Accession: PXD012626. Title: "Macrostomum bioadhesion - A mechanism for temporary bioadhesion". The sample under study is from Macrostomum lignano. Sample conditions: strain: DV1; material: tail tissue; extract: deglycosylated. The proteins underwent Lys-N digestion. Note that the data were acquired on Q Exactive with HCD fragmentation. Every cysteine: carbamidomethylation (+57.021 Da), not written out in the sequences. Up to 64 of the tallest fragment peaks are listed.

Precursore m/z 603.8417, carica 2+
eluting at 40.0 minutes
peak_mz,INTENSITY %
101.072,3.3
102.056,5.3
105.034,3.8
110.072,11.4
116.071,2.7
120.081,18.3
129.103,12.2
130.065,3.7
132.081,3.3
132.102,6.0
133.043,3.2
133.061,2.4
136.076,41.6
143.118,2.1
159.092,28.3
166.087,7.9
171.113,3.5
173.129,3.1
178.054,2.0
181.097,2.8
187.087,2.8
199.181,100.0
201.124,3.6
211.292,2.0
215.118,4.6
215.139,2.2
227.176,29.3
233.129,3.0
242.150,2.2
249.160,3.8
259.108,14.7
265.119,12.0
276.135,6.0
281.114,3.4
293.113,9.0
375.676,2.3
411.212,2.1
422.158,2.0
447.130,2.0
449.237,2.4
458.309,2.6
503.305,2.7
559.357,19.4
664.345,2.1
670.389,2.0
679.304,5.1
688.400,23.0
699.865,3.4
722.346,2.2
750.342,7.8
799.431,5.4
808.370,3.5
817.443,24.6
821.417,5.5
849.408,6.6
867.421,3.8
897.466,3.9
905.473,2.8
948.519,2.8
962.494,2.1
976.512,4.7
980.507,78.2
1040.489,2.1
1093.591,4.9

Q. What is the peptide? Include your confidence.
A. LIYEETRAVL (99%)

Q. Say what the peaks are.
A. 102.056 = imm E | 132.102 = y1 | 136.076 = imm Y | 143.118 = int. AV-CO | 171.113 = int. AV | 199.181 = a2 | 227.176 = b2 | 265.119 = int. YE-CO | 293.113 = int. YE | 422.158 = int. YEE | 458.309 = y4 | 559.357 = y5 | 670.389 = y6-H2O | 688.400 = y6 | 799.431 = y7-H2O | 817.443 = y7 | 905.473 = b7 | 948.519 = a8 | 962.494 = y8-H2O | 976.512 = b8 | 980.507 = y8 | 1093.591 = y9

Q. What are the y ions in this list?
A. y1, y4, y5, y6, y7, y8 and y9.

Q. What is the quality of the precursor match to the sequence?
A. Theory gives m/z 603.8401; the error is then +2.7 ppm.

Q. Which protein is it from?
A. Histone H4 (A0A1I8JLE2), residues 43 to 52; it is shared, with other genes numbering 2.